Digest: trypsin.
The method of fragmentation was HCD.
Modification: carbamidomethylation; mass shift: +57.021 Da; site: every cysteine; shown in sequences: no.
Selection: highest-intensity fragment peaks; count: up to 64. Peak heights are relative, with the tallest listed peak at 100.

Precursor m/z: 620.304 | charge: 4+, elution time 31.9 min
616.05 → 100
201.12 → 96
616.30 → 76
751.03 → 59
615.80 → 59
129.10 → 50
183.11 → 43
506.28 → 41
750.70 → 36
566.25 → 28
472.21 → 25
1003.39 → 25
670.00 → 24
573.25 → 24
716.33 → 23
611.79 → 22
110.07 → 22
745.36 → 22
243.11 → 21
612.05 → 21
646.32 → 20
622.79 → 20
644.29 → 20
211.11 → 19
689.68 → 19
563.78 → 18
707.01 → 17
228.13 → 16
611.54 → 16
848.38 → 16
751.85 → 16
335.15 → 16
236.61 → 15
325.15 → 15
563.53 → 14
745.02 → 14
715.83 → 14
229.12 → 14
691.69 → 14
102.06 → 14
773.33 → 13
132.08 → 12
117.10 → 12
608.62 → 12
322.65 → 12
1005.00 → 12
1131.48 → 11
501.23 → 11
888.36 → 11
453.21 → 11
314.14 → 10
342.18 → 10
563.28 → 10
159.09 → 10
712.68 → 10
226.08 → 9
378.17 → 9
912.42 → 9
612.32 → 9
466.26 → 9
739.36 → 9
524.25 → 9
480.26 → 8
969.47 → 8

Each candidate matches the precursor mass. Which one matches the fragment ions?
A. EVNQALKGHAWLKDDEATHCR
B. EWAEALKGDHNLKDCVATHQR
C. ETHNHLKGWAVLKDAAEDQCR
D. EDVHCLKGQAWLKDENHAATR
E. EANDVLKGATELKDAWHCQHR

A fits best.

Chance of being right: 99%
Peak assignments: 102.06: a(1), 110.07: imm. H, 159.09: imm. W, 201.12: a(2), 211.11: b(2)-H2O, 229.12: b(2), 236.61: y(3)++, 243.11: NQ internal, 314.14: NQA internal, 322.65: y(5)++, 325.15: b(3)-H2O, 335.15: y(2), 342.18: VNQ internal, 378.17: y(6)-H2O++, 453.21: b(4)-H2O, 472.21: y(3), 480.26: b(9)-H2O++, 501.23: y(12)+++, 524.25: b(5)-H2O, 563.28: y(19)++++, 563.53: y(19)++++ iso1, 563.78: y(19)++++ iso2, 566.25: y(9)++, 573.25: y(4), 608.62: y(15)+++, 615.80: precursor-H2O++++, 616.05: precursor-NH3++++, 616.30: precursor-NH3++++ iso1, 622.79: y(10)++, 644.29: y(5), 646.32: y(16)+++, 670.00: y(17)+++, 712.68: y(18)+++, 715.83: y(11)++, 716.33: y(11)++ iso1, 750.70: y(19)+++, 751.03: y(19)+++ iso1, 773.33: y(6), 848.38: y(14)++, 888.36: y(7), 912.42: y(15)++, 1003.39: y(8), 1131.48: y(9)